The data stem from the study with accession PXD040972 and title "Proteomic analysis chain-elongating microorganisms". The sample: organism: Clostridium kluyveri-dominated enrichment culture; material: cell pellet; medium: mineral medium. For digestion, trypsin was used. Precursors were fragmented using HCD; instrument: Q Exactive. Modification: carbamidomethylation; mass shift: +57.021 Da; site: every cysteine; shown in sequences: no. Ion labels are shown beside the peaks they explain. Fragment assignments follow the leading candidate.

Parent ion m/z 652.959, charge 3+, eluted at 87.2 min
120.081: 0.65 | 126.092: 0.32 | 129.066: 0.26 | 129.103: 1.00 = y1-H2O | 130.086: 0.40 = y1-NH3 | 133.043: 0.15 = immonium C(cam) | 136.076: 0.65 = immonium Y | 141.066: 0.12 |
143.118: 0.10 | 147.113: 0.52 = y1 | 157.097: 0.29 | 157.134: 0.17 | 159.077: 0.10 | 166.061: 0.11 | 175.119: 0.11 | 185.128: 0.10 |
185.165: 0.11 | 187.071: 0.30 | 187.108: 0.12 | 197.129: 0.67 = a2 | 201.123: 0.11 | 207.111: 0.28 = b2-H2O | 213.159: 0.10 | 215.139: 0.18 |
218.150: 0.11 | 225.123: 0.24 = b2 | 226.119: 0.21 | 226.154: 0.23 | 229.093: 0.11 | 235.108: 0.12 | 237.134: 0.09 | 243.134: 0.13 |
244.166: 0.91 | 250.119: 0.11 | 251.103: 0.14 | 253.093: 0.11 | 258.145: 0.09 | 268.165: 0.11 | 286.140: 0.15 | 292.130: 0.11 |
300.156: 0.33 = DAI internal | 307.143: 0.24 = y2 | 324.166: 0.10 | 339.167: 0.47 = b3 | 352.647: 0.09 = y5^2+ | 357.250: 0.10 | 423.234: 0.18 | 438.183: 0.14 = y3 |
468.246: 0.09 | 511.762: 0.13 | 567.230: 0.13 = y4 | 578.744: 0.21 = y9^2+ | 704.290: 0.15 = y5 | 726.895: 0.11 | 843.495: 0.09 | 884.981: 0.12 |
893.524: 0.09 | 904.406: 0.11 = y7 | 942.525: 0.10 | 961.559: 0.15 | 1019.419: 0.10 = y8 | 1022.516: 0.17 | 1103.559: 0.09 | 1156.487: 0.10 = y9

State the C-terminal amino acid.
Residue: lysine (K).

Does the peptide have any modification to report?
Yes, the peptide is modified: cyclisation to pyroglutamate on the N-terminus.

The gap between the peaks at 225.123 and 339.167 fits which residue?
The residue matching the gap of 114.044 is asparagine (N), residue mass 114.043.

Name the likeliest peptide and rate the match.
(pyro)-QLNYDAIHDTVHEMCK
Match confidence: 0.99

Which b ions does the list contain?
b2 and b3.

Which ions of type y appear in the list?
y1, y2, y3, y4, y5, y7, y8 and y9.